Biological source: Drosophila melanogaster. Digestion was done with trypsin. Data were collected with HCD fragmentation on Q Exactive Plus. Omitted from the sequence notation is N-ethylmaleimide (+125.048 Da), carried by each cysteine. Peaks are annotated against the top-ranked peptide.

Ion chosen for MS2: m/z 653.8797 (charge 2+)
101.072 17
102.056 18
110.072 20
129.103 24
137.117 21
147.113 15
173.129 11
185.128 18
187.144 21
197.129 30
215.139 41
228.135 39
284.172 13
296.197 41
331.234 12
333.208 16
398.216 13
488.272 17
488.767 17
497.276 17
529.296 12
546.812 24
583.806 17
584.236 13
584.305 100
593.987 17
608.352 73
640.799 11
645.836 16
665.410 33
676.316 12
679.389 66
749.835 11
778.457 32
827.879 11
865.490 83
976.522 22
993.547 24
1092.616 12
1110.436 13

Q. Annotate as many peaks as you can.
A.
  101.072 Imm-Q
  110.072 Imm-H
  129.103 y1-18
  147.113 y1
  187.144 a2
  197.129 b2-18
  215.139 b2
  228.135 int VQ
  284.172 y2
  296.197 b3-18
  398.216 y3
  488.272 y9-18^2
  488.767 y9-17^2
  497.276 y9^2
  529.296 b5
  546.812 y10^2
  608.352 y5
  679.389 y6
  778.457 y7
  865.490 y8
  976.522 y9-17
  993.547 y9
  1092.616 y10

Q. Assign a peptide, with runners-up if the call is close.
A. LTVQSVAPINHK
Confidence: confident, 99%